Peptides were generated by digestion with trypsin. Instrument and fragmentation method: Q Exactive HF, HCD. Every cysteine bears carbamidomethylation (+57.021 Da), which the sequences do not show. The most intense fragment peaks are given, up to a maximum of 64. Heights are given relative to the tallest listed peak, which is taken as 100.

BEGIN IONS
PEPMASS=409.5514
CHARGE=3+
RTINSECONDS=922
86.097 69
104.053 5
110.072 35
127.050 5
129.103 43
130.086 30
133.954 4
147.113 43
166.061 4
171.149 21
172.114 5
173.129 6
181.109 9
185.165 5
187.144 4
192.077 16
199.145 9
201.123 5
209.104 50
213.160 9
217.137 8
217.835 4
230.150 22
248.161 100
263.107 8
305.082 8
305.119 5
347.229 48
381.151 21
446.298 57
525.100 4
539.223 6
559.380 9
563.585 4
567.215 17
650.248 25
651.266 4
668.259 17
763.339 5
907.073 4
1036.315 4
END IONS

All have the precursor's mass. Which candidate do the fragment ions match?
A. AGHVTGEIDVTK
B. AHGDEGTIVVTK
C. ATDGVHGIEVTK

Option B, AHGDEGTIVVTK. b and y ions that find a matching peak: 3 for A, 9 for B and 3 for C.

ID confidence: almost certain
Fragment annotation:
248.161	y2
86.097	imm L/I
446.298	y4
209.104	b2
347.229	y3
147.113	y1
129.103	y1-H2O
110.072	imm H
130.086	y1-NH3
650.248	b7-H2O
230.150	y2-H2O
381.151	b4
171.149	internal VV-CO
668.259	b7
567.215	b6
181.109	a2
213.160	internal IV
559.380	y5
199.145	internal VV
539.223	a6
173.129	internal VT-CO
185.165	internal IV-CO
763.339	b8-H2O
201.123	internal VT